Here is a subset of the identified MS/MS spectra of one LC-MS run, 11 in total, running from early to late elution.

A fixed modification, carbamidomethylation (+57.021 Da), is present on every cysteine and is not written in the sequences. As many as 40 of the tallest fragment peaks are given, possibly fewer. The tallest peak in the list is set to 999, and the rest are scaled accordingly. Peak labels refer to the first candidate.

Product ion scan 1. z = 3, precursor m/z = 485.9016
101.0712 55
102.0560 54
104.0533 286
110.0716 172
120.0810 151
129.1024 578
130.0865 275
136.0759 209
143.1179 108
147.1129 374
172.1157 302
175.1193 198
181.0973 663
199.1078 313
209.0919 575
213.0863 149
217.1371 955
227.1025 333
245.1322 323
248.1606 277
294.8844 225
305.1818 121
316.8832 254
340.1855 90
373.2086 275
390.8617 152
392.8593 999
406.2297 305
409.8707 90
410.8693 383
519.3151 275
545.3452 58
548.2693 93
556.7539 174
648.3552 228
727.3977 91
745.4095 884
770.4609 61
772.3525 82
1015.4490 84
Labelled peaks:
- 147.1129: y1+
- 248.1606: y2+
- 548.2693: y5+
- 772.3525: y7+
- 1015.4490: y9+
- 556.7539: y10++
- 245.1322: b2+
- 129.1024: y1-H2O+
- 130.0865: y1-NH3+
- 217.1371: a2+
- 101.0712: imm(Q)
- 102.0560: imm(E)
- 104.0533: imm(M)
- 110.0716: imm(H)
Putative peptide: MLVPDQSHNGETK
Confidence in the match: 0.99
Modified residues: none; Matched intensity: 34%

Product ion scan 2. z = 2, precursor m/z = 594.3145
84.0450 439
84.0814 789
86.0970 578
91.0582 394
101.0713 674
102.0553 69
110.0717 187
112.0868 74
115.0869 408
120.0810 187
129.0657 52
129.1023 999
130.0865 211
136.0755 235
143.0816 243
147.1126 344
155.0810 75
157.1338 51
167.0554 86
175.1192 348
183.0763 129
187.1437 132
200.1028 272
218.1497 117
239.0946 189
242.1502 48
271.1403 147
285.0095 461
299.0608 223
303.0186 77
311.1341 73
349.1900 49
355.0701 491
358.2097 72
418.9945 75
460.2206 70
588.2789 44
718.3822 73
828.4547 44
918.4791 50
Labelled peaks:
- 147.1126: y1+
- 218.1497: y2+
- 349.1900: y3+
- 143.0816: b2+
- 271.1403: b3+
- 129.1023: y1-H2O+
- 130.0865: y1-NH3+
- 460.2206: y4-NH3+
- 588.2789: y5-NH3+
- 115.0869: a2+
- 84.0450: imm(Q-NH3)
- 84.0814: imm(K-NH3)
- 86.0970: imm(L/I)
- 101.0713: imm(Q)
Putative peptide: AAQAQLQQMAK
Confidence in the match: 0.99
Modified residues: none; Matched intensity: 55%; Organism: Arabidopsis thaliana

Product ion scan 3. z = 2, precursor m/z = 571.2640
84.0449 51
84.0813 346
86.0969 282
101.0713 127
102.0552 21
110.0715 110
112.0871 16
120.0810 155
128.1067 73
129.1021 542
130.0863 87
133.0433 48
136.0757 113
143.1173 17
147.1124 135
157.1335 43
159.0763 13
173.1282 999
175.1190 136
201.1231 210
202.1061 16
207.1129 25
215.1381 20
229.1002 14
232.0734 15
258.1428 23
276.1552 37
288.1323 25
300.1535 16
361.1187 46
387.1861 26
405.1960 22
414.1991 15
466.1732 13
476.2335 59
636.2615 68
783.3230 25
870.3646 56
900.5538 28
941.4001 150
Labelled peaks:
- 147.1124: y1+
- 276.1552: y2+
- 405.1960: y3+
- 476.2335: y4+
- 636.2615: y5+
- 783.3230: y6+
- 870.3646: y7+
- 941.4001: y8+
- 201.1231: b2+
- 129.1021: y1-H2O+
- 130.0863: y1-NH3+
- 258.1428: y2-H2O+
- 387.1861: y3-H2O+
- 173.1282: a2+
- 159.0763: int. AS
- 232.0734: int. CA
- 361.1187: int. CAE
- 466.1732: int. ASFC
- 84.0449: imm(E-H2O)
- 84.0813: imm(K-NH3)
- 102.0552: imm(E)
- 120.0810: imm(F)
- 133.0433: imm(C(cam))
Putative peptide: TVASFCAEEK
Confidence in the match: 0.99
Modified residues: only the fixed ones; Matched intensity: 75%

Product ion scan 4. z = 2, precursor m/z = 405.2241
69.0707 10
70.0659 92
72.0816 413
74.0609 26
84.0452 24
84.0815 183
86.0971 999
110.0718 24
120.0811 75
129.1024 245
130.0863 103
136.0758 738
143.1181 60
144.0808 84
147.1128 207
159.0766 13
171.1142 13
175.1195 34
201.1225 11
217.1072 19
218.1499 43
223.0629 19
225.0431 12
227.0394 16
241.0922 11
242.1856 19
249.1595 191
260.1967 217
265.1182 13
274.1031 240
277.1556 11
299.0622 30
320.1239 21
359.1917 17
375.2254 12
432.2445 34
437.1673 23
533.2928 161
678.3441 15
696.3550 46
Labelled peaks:
- 147.1128: y1+
- 260.1967: y2+
- 375.2254: y3+
- 432.2445: y4+
- 533.2928: y5+
- 696.3550: y6+
- 277.1556: b2+
- 129.1024: y1-H2O+
- 130.0863: y1-NH3+
- 242.1856: y2-H2O+
- 678.3441: y6-H2O+
- 249.1595: a2+
- 159.0766: int. TG
- 265.1182: int. YT
- 274.1031: int. TGD
- 437.1673: int. YTGD
- 74.0609: imm(T)
- 84.0815: imm(K-NH3)
- 86.0971: imm(L/I)
- 136.0758: imm(Y)
Putative peptide: LYTGDLK
Confidence in the match: 0.99
Modified residues: none; Matched intensity: 77%

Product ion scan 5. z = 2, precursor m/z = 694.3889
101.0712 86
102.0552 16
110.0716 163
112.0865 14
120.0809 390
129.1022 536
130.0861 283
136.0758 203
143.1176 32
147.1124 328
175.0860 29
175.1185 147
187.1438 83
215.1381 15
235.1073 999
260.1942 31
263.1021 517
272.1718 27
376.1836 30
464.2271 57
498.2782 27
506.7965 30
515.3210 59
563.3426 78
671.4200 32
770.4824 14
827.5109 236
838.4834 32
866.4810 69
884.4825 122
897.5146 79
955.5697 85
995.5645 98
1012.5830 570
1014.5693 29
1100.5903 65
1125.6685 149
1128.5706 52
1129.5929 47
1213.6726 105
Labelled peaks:
- 147.1124: y1+
- 260.1942: y2+
- 515.3210: y5+
- 671.4200: y6+
- 770.4824: y7+
- 827.5109: y8+
- 955.5697: y9+
- 1012.5830: y10+
- 506.7965: y10++
- 1125.6685: y11+
- 563.3426: y11++
- 263.1021: b2+
- 376.1836: b3+
- 1128.5706: b11+
- 129.1022: y1-H2O+
- 130.0861: y1-NH3+
- 995.5645: y10-NH3+
- 498.2782: y10-NH3++
- 235.1073: a2+
- 101.0712: imm(Q)
- 112.0865: imm(R-NH3)
- 120.0809: imm(F)
Putative peptide: DFLGQGVRPSALK
Confidence in the match: 0.99
Modified residues: none; Matched intensity: 78%; Organism: Arabidopsis thaliana

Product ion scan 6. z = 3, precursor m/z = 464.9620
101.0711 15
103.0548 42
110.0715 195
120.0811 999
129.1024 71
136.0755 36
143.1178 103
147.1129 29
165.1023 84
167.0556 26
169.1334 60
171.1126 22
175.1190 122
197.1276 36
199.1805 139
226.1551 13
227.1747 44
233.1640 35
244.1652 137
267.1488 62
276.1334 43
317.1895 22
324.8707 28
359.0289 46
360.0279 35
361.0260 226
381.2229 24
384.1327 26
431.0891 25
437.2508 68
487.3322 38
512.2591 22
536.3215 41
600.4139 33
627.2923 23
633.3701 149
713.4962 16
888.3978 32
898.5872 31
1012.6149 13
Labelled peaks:
- 175.1190: y1+
- 487.3322: y4+
- 244.1652: y4++
- 600.4139: y5+
- 713.4962: y6+
- 898.5872: y8+
- 1012.6149: y9+
- 171.1126: b2+
- 143.1178: a2+
- 101.0711: imm(Q)
Putative peptide: GILPNGQLIAIKR
Confidence in the match: 0.90
Modified residues: none; Matched intensity: 16%

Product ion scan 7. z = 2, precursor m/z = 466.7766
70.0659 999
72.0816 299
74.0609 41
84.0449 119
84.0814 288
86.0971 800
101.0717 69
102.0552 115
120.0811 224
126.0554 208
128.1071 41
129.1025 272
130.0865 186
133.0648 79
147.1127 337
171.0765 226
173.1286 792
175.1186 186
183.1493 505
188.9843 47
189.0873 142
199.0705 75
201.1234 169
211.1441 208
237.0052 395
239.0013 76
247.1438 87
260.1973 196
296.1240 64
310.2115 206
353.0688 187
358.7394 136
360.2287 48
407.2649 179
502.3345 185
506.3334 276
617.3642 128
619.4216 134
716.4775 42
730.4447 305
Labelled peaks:
- 147.1127: y1+
- 260.1973: y2+
- 407.2649: y3+
- 506.3334: y4+
- 619.4216: y5+
- 310.2115: y5++
- 716.4775: y6+
- 358.7394: y6++
- 129.1025: y1-H2O+
- 130.0865: y1-NH3+
- 199.0705: b2-H2O+
- 296.1240: b3-H2O+
- 102.0552: a1+
- 189.0873: a2+
- 183.1493: int. PI-CO
- 211.1441: int. PI
- 247.1438: int. VF
- 360.2287: int. IVF
- 70.0659: imm(P)
- 72.0816: imm(V)
- 84.0449: imm(E-H2O)
- 84.0814: imm(K-NH3)
- 86.0971: imm(L/I)
- 120.0811: imm(F)
Putative peptide: ESPIVFLK
Confidence in the match: 0.99
Modified residues: none; Matched intensity: 65%; Organism: Arabidopsis thaliana

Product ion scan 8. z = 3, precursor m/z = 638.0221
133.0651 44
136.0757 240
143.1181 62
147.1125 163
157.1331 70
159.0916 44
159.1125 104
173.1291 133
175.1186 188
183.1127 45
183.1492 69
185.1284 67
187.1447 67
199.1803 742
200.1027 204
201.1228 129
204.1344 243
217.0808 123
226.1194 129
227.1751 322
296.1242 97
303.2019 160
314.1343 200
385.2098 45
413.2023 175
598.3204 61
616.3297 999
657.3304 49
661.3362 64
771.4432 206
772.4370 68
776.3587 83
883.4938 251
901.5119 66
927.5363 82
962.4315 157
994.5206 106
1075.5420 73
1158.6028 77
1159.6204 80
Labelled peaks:
- 147.1125: y1+
- 204.1344: y2+
- 303.2019: y3+
- 616.3297: y6+
- 883.4938: y9+
- 227.1751: b2+
- 901.5119: b8+
- 598.3204: y6-H2O+
- 994.5206: y10-NH3+
- 199.1803: a2+
- 217.0808: int. SE
- 296.1242: int. PSE-H2O
- 314.1343: int. PSE
- 413.2023: int. PSEV
Putative peptide: LLLDGNKFQGPIPSEVGK
Confidence in the match: 0.90
Modified residues: none; Matched intensity: 59%

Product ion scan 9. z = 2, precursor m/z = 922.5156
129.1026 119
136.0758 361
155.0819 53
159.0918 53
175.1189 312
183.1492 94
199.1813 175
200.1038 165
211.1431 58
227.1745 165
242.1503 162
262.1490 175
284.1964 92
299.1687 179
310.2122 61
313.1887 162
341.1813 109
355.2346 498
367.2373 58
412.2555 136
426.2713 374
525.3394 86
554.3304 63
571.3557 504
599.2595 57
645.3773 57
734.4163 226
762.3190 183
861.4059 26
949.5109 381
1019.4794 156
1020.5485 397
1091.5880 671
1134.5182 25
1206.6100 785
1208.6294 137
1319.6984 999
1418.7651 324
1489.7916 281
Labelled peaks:
- 175.1189: y1+
- 262.1490: y2+
- 571.3557: y5+
- 734.4163: y6+
- 949.5109: y8+
- 1020.5485: y9+
- 1091.5880: y10+
- 1206.6100: y11+
- 1319.6984: y12+
- 1418.7651: y13+
- 1489.7916: y14+
- 227.1745: b2+
- 355.2346: b3+
- 426.2713: b4+
- 525.3394: b5+
- 554.3304: y5-NH3+
- 199.1813: a2+
- 183.1492: int. PL-CO
- 200.1038: int. QA
- 211.1431: int. PL
- 242.1503: int. LQ
- 284.1964: int. AVL
- 299.1687: int. QAV
- 310.2122: int. PLV
- 313.1887: int. LQA
- 412.2555: int. LQAV
- 136.0758: imm(Y)
Putative peptide: LLQAVLDAASQYPLVSR
Confidence in the match: 0.99
Modified residues: none; Matched intensity: 88%

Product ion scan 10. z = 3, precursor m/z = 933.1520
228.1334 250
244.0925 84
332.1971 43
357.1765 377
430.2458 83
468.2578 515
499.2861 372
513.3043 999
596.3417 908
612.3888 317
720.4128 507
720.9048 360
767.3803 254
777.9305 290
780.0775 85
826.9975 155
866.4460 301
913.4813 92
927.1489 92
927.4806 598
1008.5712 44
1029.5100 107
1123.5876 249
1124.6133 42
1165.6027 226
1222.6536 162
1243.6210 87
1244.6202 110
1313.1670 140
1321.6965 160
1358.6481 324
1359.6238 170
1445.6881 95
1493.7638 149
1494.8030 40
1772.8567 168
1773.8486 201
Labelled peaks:
- 612.3888: y5+
- 513.3043: y8++
- 720.4128: y12++
- 777.9305: y13++
- 1165.6027: y20++
- 468.2578: b4+
- 767.3803: b7+
- 866.4460: b8+
- 1029.5100: b9+
- 1243.6210: b11+
- 1358.6481: b12+
- 1445.6881: b13+
- 1772.8567: b16+
- 1008.5712: y8-NH3+
- 1123.5876: y9-NH3+
- 1222.6536: y10-NH3+
- 927.1489: p-H2O+++
- 927.4806: p-NH3+++
- 228.1334: int. LN
- 1244.6202: b11+ iso1
- 1773.8486: b16+ iso1
Putative peptide: RPVDANNVYVDDSLVDWARPLLNR
Confidence in the match: 0.90
Modified residues: none; Matched intensity: 64%

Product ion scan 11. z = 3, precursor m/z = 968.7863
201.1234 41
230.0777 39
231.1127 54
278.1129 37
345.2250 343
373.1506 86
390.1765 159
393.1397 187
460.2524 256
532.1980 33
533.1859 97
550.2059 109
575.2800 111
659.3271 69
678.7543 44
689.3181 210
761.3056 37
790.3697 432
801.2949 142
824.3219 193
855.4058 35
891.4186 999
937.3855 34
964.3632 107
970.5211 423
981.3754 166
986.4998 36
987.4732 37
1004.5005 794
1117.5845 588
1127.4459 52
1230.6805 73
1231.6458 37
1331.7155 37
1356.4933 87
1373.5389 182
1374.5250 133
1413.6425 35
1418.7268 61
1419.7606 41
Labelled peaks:
- 345.2250: y3+
- 460.2524: y4+
- 575.2800: y5+
- 689.3181: y6+
- 790.3697: y7+
- 891.4186: y8+
- 1004.5005: y9+
- 1117.5845: y10+
- 1230.6805: y11+
- 1331.7155: y12+
- 390.1765: b3+
- 550.2059: b4+
- 761.3056: b6+
- 981.3754: b8+
- 1373.5389: b11+
- 986.4998: y9-H2O+
- 987.4732: y9-NH3+
- 373.1506: b3-NH3+
- 532.1980: b4-H2O+
- 533.1859: b4-NH3+
- 801.2949: b7-NH3+
- 964.3632: b8-NH3+
- 1356.4933: b11-NH3+
- 201.1234: int. LS
- 230.0777: int. ND
- 278.1129: int. YN
- 393.1397: int. YND
Putative peptide: QFNCPNGYYNDLSTLLLTTNDDAVR
Confidence in the match: 0.99
Modified residues: only the fixed ones; Matched intensity: 82%

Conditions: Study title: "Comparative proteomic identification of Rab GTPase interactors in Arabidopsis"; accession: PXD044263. Sample organism: Arabidopsis thaliana. The sample: strain: Col-0; material: roots; treatment: naphthyl acetic acid; dose: 5 µM; time: 3 days after treatment (17 days growth); medium: 0.3x Murashige and Skoog, 1% sucrose, liquid; extract: anti-GFP co-immunoprecipitation of crosslinked microsomes. The sample was digested using trypsin. Acquisition was done on Q Exactive.